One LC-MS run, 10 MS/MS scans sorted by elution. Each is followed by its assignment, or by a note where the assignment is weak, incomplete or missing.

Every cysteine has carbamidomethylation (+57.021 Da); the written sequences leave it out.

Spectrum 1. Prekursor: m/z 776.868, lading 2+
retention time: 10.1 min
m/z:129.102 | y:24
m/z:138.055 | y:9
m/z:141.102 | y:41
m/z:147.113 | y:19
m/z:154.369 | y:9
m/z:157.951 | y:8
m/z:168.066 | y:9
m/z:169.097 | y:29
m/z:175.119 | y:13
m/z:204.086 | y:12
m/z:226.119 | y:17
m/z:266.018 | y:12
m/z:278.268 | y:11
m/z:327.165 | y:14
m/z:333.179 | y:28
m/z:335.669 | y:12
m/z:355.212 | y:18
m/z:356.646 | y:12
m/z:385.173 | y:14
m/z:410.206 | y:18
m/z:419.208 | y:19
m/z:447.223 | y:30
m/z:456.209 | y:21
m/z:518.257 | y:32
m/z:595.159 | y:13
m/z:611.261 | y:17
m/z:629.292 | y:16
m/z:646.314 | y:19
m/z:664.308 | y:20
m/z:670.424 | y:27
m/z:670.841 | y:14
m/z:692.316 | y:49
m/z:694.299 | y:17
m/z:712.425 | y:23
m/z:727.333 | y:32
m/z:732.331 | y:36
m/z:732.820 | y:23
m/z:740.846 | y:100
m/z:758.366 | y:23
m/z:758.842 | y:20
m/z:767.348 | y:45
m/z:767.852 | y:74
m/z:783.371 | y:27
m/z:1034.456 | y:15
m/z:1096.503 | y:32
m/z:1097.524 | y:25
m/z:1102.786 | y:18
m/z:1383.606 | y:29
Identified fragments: 147.113 is y1 +K, 333.179 is y3 +GE, 447.223 is y4 +N, 518.257 is y5 +A, 646.314 is y6 +Q, 783.371 is y7 +H, 1096.503 is y10 +GQQ, 1383.606 is y13 +GTE, 692.316 is y13^2+, 740.846 is y14^2+ +P, 169.097 is b2 +AP, 226.119 is b3 +G, 327.165 is b4 +T, 456.209 is b5 +E, 1034.456 is b10, 129.102 is y1-H2O, 629.292 is y6-NH3, 732.331 is y14-NH3^2+, 694.299 is b14-H2O^2+, 141.102 is a2, 767.348 is precursor-H2O^2+, 767.852 is precursor-NH3^2+, 385.173 is int. PGTE
Candidate sequences:
1. APGTEGQQHQANGEK with an M+1 precursor - secure
From protein: Protein lifeguard 2 (Faim2, Q8K097)

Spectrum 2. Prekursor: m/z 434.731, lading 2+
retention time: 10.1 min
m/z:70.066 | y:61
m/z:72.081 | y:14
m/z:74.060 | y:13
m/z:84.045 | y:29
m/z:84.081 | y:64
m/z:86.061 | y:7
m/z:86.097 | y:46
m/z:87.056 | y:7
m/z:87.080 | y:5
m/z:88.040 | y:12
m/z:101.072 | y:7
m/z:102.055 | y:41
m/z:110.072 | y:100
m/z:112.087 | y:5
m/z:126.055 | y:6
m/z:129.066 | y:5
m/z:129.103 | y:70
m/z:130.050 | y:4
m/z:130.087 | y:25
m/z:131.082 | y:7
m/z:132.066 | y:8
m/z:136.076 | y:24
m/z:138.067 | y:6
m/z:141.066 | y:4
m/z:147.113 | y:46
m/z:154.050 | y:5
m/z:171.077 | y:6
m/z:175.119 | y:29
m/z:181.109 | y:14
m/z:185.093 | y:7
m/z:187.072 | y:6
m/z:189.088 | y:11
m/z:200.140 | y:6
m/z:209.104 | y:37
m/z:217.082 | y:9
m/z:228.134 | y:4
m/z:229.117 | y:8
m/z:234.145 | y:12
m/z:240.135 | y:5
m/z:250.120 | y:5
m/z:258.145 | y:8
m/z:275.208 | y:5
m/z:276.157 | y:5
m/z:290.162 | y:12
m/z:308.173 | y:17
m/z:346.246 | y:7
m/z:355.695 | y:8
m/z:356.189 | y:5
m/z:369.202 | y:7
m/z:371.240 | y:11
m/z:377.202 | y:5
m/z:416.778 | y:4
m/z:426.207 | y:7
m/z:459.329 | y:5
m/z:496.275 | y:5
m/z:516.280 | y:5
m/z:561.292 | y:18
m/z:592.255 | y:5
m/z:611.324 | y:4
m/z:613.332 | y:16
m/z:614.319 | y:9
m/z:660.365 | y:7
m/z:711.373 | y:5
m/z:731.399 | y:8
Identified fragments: 147.113 is y1 +K, 276.157 is y2 +E, 377.202 is y3 +T, 561.292 is y5 +PS, 660.365 is y6 +V, 731.399 is y7 +A, 209.104 is b2 +HA, 308.173 is b3 +V, 129.103 is y1-H2O, 130.087 is y1-NH3, 258.145 is y2-H2O, 290.162 is b3-H2O, 181.109 is a2, 70.066 is P immonium, 72.081 is V immonium, 74.060 is T immonium, 84.045 is E-H2O immonium, 84.081 is K-NH3 immonium, 102.055 is E immonium, 110.072 is H immonium
Candidate sequences:
1. HAVPSTEK - secure
From protein: Rho GTPase-activating protein 26 (Arhgap26, Q6ZQ82)

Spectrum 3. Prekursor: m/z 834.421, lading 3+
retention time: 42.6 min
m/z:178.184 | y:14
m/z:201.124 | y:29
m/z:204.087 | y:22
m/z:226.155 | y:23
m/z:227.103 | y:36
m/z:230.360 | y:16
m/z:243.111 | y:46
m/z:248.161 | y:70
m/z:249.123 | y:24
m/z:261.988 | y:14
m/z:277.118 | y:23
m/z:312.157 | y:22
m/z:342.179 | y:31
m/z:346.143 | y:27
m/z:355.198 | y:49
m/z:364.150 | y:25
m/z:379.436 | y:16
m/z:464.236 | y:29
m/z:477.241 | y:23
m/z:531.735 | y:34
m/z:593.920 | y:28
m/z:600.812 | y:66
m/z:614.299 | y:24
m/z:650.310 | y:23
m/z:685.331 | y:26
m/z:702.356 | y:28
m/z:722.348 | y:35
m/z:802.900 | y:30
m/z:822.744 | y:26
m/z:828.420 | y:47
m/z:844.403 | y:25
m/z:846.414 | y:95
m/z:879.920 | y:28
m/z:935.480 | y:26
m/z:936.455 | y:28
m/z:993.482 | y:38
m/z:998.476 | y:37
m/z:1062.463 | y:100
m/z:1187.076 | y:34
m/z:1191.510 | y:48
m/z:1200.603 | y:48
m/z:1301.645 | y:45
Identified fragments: 248.161 is y2 +TK, 464.236 is y4 +SE, 650.310 is y6 +AD, 846.414 is y8 +PV, 1200.603 is y11 +PEK, 600.812 is y11^2+, 722.348 is y13^2+ +NE, 844.403 is y15^2+ +Q[Deamidated]D, 879.920 is y16^2+ +A, 936.455 is y17^2+ +I, 1187.076 is y21^2+, 226.155 is b2 +KP, 1301.645 is b11, 828.420 is b14^2+ +PEK, 227.103 is int. EP, 355.198 is int. PEK
Candidate sequences:
1. KPYQLIAQ[Deamidated]DNEPEKPVADSETK - uncertain
2. KPYQLIAQDN[Deamidated]EPEKPVADSETK - uncertain
From protein: Excitatory amino acid transporter 1 (Slc1a3, P56564)

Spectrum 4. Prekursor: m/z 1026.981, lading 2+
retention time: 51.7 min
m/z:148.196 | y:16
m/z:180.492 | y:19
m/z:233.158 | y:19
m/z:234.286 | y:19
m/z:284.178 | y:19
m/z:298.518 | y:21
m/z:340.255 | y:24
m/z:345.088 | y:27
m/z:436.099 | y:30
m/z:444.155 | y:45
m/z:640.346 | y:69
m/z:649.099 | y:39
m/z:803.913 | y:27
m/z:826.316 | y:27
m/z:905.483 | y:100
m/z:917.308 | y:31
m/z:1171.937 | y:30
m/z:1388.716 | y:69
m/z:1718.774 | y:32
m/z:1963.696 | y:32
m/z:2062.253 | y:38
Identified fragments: 640.346 is y6, 905.483 is y9 +PPA, 1388.716 is y14, 436.099 is b3 +DCC
Candidate sequences:
1. DCCVEPGSELPPAPPPSSR with an M+1 precursor - uncertain

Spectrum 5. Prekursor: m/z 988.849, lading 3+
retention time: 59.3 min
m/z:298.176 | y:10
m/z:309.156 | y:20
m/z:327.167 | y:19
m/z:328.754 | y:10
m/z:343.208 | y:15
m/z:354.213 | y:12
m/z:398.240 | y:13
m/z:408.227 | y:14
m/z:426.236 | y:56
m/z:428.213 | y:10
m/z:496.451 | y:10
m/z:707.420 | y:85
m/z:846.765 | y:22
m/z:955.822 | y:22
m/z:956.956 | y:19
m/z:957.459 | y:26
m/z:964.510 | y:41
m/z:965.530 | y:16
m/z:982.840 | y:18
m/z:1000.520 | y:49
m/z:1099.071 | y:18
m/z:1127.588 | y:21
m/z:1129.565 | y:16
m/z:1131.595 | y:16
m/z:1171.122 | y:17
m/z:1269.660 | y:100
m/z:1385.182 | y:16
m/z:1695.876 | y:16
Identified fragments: 343.208 is y3 +APR, 707.420 is y7, 354.213 is y7^2+, 1131.595 is y11, 1000.520 is y19^2+, 1269.660 is y25^2+, 298.176 is b3 +VPT, 426.236 is b4 +Q, 964.510 is b10, 408.227 is b4-H2O, 398.240 is a4, 982.840 is precursor-NH3^3+, 309.156 is int. PTQ-H2O, 327.167 is int. PTQ, 428.213 is int. TQPT
Candidate sequences:
1. VPTQPTSGPVPTTQIQEASAEHPPAVAPR with an M+1 precursor - uncertain

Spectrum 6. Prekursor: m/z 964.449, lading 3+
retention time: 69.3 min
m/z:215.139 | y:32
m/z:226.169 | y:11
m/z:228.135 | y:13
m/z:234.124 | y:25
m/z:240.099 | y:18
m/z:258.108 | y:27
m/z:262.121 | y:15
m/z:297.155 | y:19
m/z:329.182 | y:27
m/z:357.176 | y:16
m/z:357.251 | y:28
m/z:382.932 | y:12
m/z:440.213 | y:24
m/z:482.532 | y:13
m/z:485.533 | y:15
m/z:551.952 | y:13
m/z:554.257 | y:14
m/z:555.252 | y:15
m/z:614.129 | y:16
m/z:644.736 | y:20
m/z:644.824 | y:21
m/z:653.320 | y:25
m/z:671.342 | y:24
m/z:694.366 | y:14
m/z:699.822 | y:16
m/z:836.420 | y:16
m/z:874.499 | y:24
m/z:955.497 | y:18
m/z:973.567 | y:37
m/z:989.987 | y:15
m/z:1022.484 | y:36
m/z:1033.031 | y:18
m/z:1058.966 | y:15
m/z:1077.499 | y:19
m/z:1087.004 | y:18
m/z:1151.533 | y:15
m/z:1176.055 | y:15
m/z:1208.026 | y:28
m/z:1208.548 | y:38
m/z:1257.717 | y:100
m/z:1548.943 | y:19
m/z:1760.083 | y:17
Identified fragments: 357.251 is y3 +PLK, 836.420 is y14^2+, 1022.484 is y18^2+, 1087.004 is y19^2+ +E, 1151.533 is y20^2+ +E, 1208.548 is y21^2+ +N, 215.139 is b2 +TL, 329.182 is b3 +N, 297.155 is int. PAQ
Candidate sequences:
1. TLNFNEEGDAEEAM[Oxidation]VDN[Deamidated]WRPAQPLK - uncertain
2. TLNFNEEGDAEEAM[Oxidation]VDNWRPAQ[Deamidated]PLK - outside chance

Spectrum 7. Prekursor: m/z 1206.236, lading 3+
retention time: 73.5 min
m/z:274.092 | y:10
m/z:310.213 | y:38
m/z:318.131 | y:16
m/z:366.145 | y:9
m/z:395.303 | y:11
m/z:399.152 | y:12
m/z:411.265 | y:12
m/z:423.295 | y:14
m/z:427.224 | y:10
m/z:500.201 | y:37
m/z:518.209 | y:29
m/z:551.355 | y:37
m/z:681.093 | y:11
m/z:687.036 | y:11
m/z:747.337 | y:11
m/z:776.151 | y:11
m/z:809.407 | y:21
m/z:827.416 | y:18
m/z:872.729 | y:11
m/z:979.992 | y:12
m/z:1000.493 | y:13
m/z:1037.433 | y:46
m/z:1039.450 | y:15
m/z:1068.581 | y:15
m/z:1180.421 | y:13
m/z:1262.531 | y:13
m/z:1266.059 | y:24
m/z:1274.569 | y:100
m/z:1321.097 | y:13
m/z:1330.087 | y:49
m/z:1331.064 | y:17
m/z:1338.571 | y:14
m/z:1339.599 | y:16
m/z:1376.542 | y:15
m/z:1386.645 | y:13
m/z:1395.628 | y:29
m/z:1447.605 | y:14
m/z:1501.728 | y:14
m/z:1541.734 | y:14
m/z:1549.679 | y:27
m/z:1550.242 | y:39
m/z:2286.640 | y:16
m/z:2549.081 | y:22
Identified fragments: 1037.433 is y9, 1376.542 is y12 +DSH, 1447.605 is y13 +A, 1274.569 is y24^2+, 1395.628 is y26^2+ +IQ[Deamidated], 1501.728 is y28^2+ +IV, 1550.242 is y29^2+ +P, 518.209 is b5, 827.416 is b8 +PIV, 1266.059 is y24-NH3^2+, 1330.087 is y25-H2O^2+, 1386.645 is y26-H2O^2+, 1541.734 is y29-NH3^2+, 399.152 is b4-H2O, 500.201 is b5-H2O, 809.407 is b8-H2O, 310.213 is int. PIV, 318.131 is int. TDT, 423.295 is int. PIVI
Candidate sequences:
1. EATDTPIVIQ[Deamidated]PASATETTQLTADSHPSYHTDGFN - uncertain

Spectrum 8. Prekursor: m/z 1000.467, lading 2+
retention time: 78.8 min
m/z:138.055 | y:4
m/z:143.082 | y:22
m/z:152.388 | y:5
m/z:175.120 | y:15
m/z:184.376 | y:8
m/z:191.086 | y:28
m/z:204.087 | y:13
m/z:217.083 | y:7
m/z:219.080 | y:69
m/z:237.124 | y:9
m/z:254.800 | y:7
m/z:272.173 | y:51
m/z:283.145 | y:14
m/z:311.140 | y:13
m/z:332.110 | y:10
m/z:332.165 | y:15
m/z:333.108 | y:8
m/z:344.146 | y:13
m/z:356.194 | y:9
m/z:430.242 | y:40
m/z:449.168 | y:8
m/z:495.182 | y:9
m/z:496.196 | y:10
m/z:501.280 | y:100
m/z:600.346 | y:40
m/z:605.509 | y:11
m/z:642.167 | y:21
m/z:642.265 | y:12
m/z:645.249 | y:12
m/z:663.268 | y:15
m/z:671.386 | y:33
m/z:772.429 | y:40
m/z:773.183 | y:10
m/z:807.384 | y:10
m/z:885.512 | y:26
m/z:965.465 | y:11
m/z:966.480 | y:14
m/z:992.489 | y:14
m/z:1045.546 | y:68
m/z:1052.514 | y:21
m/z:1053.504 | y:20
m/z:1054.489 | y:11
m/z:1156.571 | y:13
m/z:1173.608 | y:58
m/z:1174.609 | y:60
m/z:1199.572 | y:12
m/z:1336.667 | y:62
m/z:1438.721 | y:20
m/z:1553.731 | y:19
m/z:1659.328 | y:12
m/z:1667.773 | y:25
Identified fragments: 175.120 is y1 +R, 272.173 is y2 +P, 430.242 is y4 +GT, 501.280 is y5 +A, 600.346 is y6 +V, 671.386 is y7 +A, 772.429 is y8 +T, 885.512 is y9 +L, 1045.546 is y10 +C, 1173.608 is y11 +Q, 1336.667 is y12 +Y, 1667.773 is y15 +DDT, 219.080 is b2 +SM, 332.165 is b3 +I, 663.268 is b6 +DDT, 356.194 is y3-NH3, 1156.571 is y11-NH3, 191.086 is a2, 217.083 is int. DT, 332.110 is int. DDT, 344.146 is int. IDD, 1174.609 is y11 iso1
Candidate sequences:
1. SMIDDTYQCLTAVAGTPR with an M+1 precursor - probable
From protein: Neurochondrin (Ncdn, Q9Z0E0)

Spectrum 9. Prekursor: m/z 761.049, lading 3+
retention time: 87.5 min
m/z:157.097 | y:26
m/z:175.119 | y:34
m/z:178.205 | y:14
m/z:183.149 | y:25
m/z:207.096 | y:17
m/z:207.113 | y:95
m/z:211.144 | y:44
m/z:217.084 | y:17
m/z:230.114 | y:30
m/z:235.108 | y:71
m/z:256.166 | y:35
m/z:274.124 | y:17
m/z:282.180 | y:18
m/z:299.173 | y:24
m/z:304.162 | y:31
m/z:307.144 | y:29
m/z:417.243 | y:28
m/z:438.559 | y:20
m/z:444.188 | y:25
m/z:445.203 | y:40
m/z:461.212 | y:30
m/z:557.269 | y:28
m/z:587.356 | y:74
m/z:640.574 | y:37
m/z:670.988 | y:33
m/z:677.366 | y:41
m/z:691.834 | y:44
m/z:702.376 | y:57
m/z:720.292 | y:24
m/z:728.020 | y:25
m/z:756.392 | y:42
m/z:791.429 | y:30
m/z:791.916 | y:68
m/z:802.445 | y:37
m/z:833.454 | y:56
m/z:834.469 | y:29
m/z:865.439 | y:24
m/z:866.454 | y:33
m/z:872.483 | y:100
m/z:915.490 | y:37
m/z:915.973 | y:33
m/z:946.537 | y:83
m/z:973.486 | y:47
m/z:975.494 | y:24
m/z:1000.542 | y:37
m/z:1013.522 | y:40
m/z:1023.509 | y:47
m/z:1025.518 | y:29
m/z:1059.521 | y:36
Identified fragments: 175.119 is y1 +R, 304.162 is y2 +E, 587.356 is y5 +ALV, 702.376 is y6 +N[Deamidated], 756.392 is y13^2+, 791.916 is y14^2+ +A, 865.439 is y15^2+ +F, 915.973 is y16^2+ +T, 973.486 is y17^2+ +D, 1059.521 is y19^2+ +AT, 235.108 is b2 +YA, 207.113 is a2
Candidate sequences:
1. YATDTFAGLCHQLTN[Deamidated]ALVER - uncertain
2. YATDTFAGLCHQ[Deamidated]LTNALVER - uncertain

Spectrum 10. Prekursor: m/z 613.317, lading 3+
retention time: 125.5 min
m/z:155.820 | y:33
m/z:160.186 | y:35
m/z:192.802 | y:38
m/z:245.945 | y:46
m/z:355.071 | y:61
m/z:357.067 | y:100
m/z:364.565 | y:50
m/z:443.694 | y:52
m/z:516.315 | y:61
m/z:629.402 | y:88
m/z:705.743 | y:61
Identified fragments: 516.315 is y4, 629.402 is y5 +L
Candidate sequences:
1. KMKDMEMQANLLLDR with an M+2 precursor - uncertain

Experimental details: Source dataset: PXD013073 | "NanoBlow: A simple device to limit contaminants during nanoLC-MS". Origin (species): Mus musculus. The study tests a simple gas-curtain device (NanoBlow) that keeps contaminant ions out of the mass spectrometer inlet during nanoLC-MS. A mouse brain tryptic digest was injected repeatedly at two peptide loads to follow contaminant build-up and peptide identifications over many injections. Sample conditions: material: brain tryptic digest; dose: 100 ng peptide injected. The peptides result from digestion with trypsin. Mass spectrometer Q Exactive, fragmentation HCD.